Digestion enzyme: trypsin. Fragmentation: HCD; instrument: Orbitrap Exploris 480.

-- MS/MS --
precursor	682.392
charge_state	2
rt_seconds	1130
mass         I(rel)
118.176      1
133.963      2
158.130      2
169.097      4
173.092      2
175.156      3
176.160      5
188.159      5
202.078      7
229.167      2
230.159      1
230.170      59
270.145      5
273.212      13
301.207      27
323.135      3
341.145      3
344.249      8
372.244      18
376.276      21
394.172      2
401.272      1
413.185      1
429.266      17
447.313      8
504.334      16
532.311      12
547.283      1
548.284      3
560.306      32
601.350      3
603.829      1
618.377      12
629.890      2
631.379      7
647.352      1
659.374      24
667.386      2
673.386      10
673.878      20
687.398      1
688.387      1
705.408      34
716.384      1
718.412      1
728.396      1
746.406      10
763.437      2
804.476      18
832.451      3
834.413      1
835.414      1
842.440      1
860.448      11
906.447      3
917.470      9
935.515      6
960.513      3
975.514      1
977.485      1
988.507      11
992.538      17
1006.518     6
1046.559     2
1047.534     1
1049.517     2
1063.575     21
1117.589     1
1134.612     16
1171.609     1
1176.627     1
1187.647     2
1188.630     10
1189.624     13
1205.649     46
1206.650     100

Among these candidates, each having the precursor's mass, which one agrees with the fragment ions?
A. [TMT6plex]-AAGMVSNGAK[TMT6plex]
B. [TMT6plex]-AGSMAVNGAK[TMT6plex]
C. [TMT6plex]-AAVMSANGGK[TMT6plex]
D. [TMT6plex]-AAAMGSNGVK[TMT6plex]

Pick A, [TMT6plex]-AAGMVSNGAK[TMT6plex]. Compare the matched b and y ions: 18 for A, 10 for B, 6 for C and 6 for D.

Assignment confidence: confident, 99%
Fragment annotation: whole tag 230.170, y5 705.408, b4 560.306, b1 301.207, b5 659.374, y9 1063.575, y1 376.276, prec-NH3^2 673.878, y6 804.476, b2 372.244, y8 992.538, b3 429.266, y3 504.334, a1 273.212, y4 618.377, a4 532.311, b9 988.507, b7 860.448, prec-H2O^2 673.386, b6 746.406, b8 917.470, y2 447.313, a2 344.249, a5 631.379, y7 935.515, a9 960.513, y4-NH3 601.350, a7 832.451, y9-NH3 1046.559, y8-NH3 975.514, y5-NH3 688.387, a6 718.412, a3 401.272, y5-H2O 687.398, b7-H2O 842.440, b6-H2O 728.396